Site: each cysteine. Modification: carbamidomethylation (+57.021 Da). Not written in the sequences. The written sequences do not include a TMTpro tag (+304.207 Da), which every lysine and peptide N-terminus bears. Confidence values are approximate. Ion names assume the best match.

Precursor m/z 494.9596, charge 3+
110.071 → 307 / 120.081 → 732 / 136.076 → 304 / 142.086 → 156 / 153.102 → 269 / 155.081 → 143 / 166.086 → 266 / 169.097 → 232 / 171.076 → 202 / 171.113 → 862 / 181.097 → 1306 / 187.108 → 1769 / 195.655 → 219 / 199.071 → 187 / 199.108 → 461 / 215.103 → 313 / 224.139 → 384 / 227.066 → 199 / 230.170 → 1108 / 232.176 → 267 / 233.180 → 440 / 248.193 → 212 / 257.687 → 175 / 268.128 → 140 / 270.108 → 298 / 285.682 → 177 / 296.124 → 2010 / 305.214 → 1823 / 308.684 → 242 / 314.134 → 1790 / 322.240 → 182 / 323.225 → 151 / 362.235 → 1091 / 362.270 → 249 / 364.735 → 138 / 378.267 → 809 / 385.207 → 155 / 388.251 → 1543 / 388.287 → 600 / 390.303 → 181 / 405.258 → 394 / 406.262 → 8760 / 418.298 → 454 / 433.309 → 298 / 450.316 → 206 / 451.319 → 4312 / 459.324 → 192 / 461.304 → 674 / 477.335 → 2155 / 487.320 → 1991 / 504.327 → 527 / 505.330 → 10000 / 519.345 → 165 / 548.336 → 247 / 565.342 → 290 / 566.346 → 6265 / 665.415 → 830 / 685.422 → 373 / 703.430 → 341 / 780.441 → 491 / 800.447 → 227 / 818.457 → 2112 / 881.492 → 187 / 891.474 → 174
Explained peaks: int(PT-CO) 171.113; int(PT-H2O) 181.097; int(DV-CO) 187.108; int(PT) 199.108; int(DV) 215.103; int(PTD-H2O) 296.124; cleaved tag 305.214; int(PTD) 314.134; a(1) 378.267; b(1) 406.262; y(1)-H2O 433.309; y(1) 451.319; a(2) 477.335; b(2)-H2O 487.320; b(2) 505.330; y(2)-H2O 548.336; y(2) 566.346; y(3) 665.415; b(4)-H2O 685.422; b(4) 703.430; y(4) 780.441; b(5)-H2O 800.447; b(5) 818.457; y(5) 881.492
Peptide matches:
#1 TVPTDVDK	99%
Modifications: only the fixed ones; Molecular formula: C53[13C]14H113N11[15N]4O21; Calculated monoisotopic mass: 1481.8587 Da; Precursor mass error: -1.1 ppm; Explained intensity: 78%; Backbone bonds with an ion: 7 of 7; From protein: Inorganic pyrophosphatase (PPA1, Q15181); Residues: 275-282; Protein's organism: Homo sapiens; Order not shown by the fragments: none

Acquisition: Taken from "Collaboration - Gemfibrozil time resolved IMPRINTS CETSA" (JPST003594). Source organism: Homo sapiens. Time-resolved IMPRINTS-CETSA (thermal shift proteomics) study of PC3 prostate cancer cells treated with 1 mM gemfibrozil, to find proteins whose thermal stability changes over time after treatment. DMSO control and four treatment times (30 min, 2 h, 6 h, 12 h) in three biological replicates were TMT16-multiplexed per heating temperature and fractionated before LC-MS. Sample details: strain: PC3; fraction: 7. The proteins were cleaved with trypsin. MS2 spectra: HCD, acquired on Q Exactive.